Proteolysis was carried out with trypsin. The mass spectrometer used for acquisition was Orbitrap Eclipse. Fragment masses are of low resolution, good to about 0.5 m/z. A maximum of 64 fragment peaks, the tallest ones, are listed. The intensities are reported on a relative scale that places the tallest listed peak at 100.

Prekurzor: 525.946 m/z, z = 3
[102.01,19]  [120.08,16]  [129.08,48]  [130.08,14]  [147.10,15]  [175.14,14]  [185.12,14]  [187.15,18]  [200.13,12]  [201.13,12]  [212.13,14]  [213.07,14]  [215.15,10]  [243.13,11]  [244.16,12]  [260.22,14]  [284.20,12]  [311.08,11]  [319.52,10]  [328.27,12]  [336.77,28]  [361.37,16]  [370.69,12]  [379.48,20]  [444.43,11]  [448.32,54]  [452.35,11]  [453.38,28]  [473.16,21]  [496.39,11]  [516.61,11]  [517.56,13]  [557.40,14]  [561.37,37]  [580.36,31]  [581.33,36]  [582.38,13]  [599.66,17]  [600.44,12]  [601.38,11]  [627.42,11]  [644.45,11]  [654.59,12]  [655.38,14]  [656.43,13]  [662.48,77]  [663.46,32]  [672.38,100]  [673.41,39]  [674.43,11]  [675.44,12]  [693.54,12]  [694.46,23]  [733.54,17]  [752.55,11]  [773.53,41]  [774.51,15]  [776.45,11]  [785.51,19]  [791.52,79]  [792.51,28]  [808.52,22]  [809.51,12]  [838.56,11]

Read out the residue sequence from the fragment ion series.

A neutral mass of 1574.816 Da follows from the precursor at m/z 525.946 with charge 3+.

y series | from C-terminus | start H2O + H+ (19.018):
y1 147.10: +128.08 = K/Q
y2 260.22: +113.12 = L/I
y3 361.37: +101.15 = T
y4 448.32: +86.95 = S
y5 561.37: +113.05 = L/I
y6 662.48: +101.11 = T
y7 791.52: +129.04 = E
Step from the final y ion to the whole peptide (MH+): 784.30 = a gap, not read here

b ladder (N-terminus first), start = proton (1.007):
b2 200.13: +199.12 = possibly A + K/Q
b(n) 557.40: +357.27 = a gap, not read here
b(n) 672.38: +114.98 = D
b(n) 785.51: +113.13 = L/I

What the steps support is <gap 199.12><gap 357.27>DLETLSTL(K/Q); they leave the rest open. Read L as L or I.

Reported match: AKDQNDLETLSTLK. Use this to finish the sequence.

The gap of 199.12 is AK, calculated 199.132.
The gap of 357.27 is DQN, calculated 357.128.
Peptide mass: 1574.815 Da (calculated).

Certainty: confident
Fragment annotation: 147.10 y1, 260.22 y2, 361.37 y3, 448.32 y4, 561.37 y5, 662.48 y6, 791.52 y7, 200.13 b2, 557.40 b5, 672.38 b6, 336.77 b6 2+, 785.51 b7, 129.08 y1-H2O, 655.38 b6-NH3, 663.46 y6 isotope, 673.41 b6 isotope, 792.51 y7 isotope